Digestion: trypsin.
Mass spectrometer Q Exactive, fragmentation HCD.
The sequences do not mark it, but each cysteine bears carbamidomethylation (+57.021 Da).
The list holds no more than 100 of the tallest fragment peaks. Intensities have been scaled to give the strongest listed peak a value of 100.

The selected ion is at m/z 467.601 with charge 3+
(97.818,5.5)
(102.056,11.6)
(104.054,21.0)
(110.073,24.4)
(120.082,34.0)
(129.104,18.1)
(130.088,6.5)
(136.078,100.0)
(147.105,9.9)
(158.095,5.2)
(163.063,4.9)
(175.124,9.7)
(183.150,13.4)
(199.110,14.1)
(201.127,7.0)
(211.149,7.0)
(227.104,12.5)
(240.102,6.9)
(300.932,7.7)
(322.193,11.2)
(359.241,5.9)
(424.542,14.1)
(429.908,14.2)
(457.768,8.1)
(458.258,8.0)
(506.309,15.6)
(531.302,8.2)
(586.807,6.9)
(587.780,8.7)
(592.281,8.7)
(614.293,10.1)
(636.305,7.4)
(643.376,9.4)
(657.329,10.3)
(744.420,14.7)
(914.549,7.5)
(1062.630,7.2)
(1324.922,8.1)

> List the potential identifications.
LPEFGITHFIAR (99%)

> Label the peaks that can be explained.
imm E	102.06
imm H	110.07
imm F	120.08
y(1)-NH3	158.10
a(2)	183.15
b(2)	211.15
y(5)++	322.19
y(3)	359.24
y(8)++	457.77
y(4)	506.31
y(9)++	531.30
y(10)-H2O++	586.81
y(5)	643.38
y(6)	744.42

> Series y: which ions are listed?
y3, y4, y5, y6, y8 and y9.